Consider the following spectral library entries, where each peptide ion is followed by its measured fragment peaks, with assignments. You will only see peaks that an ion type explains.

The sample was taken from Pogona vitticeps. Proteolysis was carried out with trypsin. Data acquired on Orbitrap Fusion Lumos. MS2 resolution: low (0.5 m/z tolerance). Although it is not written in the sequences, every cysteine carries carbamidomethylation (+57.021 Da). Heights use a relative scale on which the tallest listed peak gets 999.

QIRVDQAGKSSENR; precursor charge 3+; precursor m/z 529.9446
175.2 30 y1
289.3 98 y2
389.4 81 y7^2+
406.4 29 b7^2+
424.9 61 y8^2+
488.9 137 y9^2+
497.5 46 b4
505.3 123 y4
524.4 999 precursor-18^3+
542.5 57 b10^2+
546.5 33 y10^2+
574.3 33 y5-18
592.3 572 y5
593.5 165 y5 isotope
612.4 221 b5
650.6 70 b12^2+
720.4 90 y6
723.4 45 b6-17
730.6 31 y13^2+
740.4 144 b6
777.4 255 y7
811.5 154 b7
848.5 68 y8
851.5 72 b8-17
868.5 262 b8
Certainty: 99%

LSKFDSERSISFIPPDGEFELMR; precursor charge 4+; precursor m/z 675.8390
419.4 91 y3
547.2 170 y9^2+
573.4 112 b5-18 or b10-18^2+
595.8 999 y10^2+
617.0 196 b11-18^2+
660.4 89 b6-18
690.5 349 b12-18^2+
695.4 258 y5
699.5 818 b12^2+
742.5 302 y19^3+
747.0 122 b13-18^2+
756.1 564 b13^2+
881.4 271 y7
996.5 229 y8
1075.5 111 y9-18
1093.5 859 y9
1190.5 261 y10
1397.7 325 b12
1510.8 171 b13
Certainty: 99%